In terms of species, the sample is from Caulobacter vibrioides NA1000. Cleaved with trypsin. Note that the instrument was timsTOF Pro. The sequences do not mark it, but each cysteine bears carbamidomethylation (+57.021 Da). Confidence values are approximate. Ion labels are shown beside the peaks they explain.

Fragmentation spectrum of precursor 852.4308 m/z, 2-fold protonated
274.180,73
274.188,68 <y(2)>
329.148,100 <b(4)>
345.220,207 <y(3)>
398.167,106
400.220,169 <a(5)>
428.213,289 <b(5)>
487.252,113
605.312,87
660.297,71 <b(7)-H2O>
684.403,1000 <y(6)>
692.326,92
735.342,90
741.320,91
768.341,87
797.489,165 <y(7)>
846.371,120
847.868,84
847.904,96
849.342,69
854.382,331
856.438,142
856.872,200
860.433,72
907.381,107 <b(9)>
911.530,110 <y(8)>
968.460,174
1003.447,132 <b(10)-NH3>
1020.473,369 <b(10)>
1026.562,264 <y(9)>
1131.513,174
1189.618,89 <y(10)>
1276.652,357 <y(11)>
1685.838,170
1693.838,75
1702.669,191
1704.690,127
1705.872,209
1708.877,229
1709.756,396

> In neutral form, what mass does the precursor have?
First m/z − 1.00728, then × 2: 1702.847 Da.

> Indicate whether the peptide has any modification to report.
Modifications to report: none.

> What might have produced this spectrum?
* GVGDVSYDNIPEIAVR [very strong, 99%]

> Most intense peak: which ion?
m/z 684.403, ion y(6), the last 6 residues (PEIAVR), charge 1+.

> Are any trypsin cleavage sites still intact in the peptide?
Zero.

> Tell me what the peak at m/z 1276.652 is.
Ion y(11) is the peak at m/z 1276.652: the last 11 residues (SYDNIPEIAVR), charge 1+.